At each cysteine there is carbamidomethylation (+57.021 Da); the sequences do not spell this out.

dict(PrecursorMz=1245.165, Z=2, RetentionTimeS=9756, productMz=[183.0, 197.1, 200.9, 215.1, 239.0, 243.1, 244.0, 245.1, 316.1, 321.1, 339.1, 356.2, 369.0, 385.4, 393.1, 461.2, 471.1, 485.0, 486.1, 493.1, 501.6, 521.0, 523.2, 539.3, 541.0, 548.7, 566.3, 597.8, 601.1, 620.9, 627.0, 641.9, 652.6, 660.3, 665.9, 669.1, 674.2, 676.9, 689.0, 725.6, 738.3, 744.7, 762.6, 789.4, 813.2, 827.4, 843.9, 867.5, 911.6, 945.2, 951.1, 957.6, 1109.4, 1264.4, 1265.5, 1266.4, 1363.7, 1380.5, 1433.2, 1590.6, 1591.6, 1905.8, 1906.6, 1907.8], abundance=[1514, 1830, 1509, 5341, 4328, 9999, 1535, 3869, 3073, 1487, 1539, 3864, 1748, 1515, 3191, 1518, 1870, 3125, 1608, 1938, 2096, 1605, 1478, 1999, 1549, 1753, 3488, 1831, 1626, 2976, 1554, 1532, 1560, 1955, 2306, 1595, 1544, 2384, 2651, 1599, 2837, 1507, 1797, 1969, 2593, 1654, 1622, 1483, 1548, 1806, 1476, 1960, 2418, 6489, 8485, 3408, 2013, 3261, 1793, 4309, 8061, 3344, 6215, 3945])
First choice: none found
Precursor neutral mass: 2488.315 Da

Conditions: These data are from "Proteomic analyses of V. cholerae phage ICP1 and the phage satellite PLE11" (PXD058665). Species listed for the study: Vibrio cholerae O1 biovar El Tor str. N16961 and Vibrio phage ICP1_2006_E. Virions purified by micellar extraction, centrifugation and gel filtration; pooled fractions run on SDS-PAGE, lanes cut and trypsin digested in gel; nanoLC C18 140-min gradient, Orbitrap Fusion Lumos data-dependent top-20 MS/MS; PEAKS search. Conditions of this sample: strain: ICP1_2006_Dha_E deltaCRISPR deltacas2-3; material: purified ICP1 virions; genotype: PLE-negative host; treatment: infection with ICP1_2006_Dha_E deltaCRISPR deltacas2-3 at MOI 2.5. Protein cleavage by trypsin. MS instrument: Orbitrap Fusion Lumos | fragmentation: HCD. Expect fragment mass errors of up to 0.5 m/z.